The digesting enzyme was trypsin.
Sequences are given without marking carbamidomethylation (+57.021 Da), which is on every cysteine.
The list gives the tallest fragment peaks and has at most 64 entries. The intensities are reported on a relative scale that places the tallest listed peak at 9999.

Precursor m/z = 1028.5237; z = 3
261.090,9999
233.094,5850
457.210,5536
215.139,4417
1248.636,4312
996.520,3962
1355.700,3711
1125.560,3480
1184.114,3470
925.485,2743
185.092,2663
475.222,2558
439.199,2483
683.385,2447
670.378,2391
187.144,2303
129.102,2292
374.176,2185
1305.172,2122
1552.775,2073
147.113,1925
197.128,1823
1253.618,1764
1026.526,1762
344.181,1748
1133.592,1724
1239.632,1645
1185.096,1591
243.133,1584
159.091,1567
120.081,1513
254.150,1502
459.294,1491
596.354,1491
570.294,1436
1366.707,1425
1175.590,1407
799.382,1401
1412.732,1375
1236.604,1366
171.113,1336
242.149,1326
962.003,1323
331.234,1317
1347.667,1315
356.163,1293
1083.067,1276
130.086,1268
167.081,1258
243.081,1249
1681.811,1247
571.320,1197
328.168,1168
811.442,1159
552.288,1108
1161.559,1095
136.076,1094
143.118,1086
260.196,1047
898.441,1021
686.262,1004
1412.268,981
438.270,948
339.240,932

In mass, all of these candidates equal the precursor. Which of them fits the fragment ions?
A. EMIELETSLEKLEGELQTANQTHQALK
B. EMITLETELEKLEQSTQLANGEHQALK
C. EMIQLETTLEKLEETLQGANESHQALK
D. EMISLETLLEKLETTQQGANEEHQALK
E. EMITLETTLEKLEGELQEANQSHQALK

Answer: E
b and y ion matches: 10 for A, 14 for B, 10 for C, 9 for D and 26 for E.

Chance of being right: 0.99
Peak identities: y1-18 at 129.10; y1-17 at 130.09; y1 at 147.11; internal IT-28 at 187.14; internal IT-18 at 197.13; internal IT at 215.14; a2 at 233.09; internal LQ at 242.15; b2-18 at 243.08; internal LE at 243.13; y2 at 260.20; b2 at 261.09; y3 at 331.23; internal TLE at 344.18; b3-18 at 356.16; b3 at 374.18; b4-18 at 457.21; y4 at 459.29; b4 at 475.22; b5-18 at 570.29; y5 at 596.35; y6 at 683.39; y7 at 811.44; y8 at 925.49; y17(2+) at 962.00; y9 at 996.52; y18(2+) at 1026.53; y19(2+) at 1083.07; y10 at 1125.56; y20(2+) at 1133.59; b10 at 1161.56; y21-17(2+) at 1175.59; y21(2+) at 1184.11; y11-17 at 1236.60; y22-18(2+) at 1239.63; y22(2+) at 1248.64; y11 at 1253.62; y23(2+) at 1305.17; y24(2+) at 1355.70; y12 at 1366.71; y14 at 1552.78; y15 at 1681.81